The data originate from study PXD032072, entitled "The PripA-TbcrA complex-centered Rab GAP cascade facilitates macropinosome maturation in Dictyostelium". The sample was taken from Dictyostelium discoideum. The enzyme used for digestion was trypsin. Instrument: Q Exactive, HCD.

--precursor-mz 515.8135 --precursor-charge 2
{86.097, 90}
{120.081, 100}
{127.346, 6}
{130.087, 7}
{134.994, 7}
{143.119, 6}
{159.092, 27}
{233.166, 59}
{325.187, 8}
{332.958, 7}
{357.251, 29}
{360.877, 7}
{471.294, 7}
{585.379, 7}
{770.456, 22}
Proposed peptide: FIWLNPLK (confidence 90%)
Modifications: none; Precursor error: +11.0 ppm; Explained intensity: 90%; Bond coverage: 3 of 7; Neutral mass: 1029.612 Da; Residues the ladder does not order: F1-I2, W3-L4, P6-K8
Annotated peaks:
* 357.25 = y_3 +PLK
* 471.29 = y_4 +N
* 770.46 = y_6 +WL
* 130.09 = y_1-NH3
* 233.17 = a_2
* 325.19 = internal LNP
* 86.10 = imm(L/I)
* 120.08 = imm(F)
* 159.09 = imm(W)